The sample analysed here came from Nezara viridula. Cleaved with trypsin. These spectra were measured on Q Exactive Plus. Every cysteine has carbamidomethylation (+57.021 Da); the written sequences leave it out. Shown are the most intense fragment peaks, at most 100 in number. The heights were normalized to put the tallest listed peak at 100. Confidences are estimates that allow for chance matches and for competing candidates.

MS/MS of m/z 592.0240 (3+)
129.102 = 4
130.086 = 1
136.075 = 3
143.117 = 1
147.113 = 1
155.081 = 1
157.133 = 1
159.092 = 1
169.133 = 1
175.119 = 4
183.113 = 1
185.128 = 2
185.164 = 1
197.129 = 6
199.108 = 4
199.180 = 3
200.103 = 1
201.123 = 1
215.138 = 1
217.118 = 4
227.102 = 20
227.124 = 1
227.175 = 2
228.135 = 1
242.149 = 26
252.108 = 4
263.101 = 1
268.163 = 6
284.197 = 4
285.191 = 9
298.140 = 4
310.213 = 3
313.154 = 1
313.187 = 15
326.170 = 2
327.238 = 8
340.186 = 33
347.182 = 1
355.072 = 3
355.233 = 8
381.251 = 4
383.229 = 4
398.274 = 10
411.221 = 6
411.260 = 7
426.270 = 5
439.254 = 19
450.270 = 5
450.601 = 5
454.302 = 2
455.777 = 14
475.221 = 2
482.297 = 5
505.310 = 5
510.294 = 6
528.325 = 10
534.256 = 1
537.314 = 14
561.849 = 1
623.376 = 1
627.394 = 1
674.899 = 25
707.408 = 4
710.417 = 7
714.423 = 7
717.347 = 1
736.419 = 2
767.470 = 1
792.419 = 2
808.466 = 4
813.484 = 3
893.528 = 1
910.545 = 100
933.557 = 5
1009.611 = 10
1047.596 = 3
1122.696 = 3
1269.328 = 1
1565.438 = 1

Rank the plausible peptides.
AGLLAPEIVPVSVPQKR
Reliability: very strong
Competing matches: none found

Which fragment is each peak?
[(157.13, "int LA-CO"), (169.13, "int VP-CO"), (175.12, "y1"), (185.13, "int LA"), (197.13, "int VP"), (199.11, "int PE-CO"), (199.18, "int LL-CO"), (227.10, "int PE"), (227.18, "int LL"), (242.15, "b3"), (284.20, "int GLL"), (298.14, "int APE"), (310.21, "int IVP"), (327.24, "a4"), (340.19, "int PEI"), (355.23, "b4"), (383.23, "int VPVS"), (398.27, "a5"), (411.22, "int LAPE"), (426.27, "b5"), (439.25, "int PEIV"), (455.78, "y8++"), (505.31, "y9++"), (528.33, "y4"), (561.85, "y10++"), (627.39, "y5"), (674.90, "y12++"), (710.42, "y13++"), (714.42, "y6"), (813.48, "y7"), (910.55, "y8"), (1009.61, "y9"), (1122.70, "y10")]

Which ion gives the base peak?
The peak at m/z 910.545 belongs to y8, i.e. the last 8 residues (PVSVPQKR), charge 1+.

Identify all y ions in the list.
y1, y4, y5, y6, y7, y8, y9, y10, y12 and y13.

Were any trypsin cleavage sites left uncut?
It contains 1, located after K16.

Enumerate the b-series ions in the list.
b3, b4 and b5.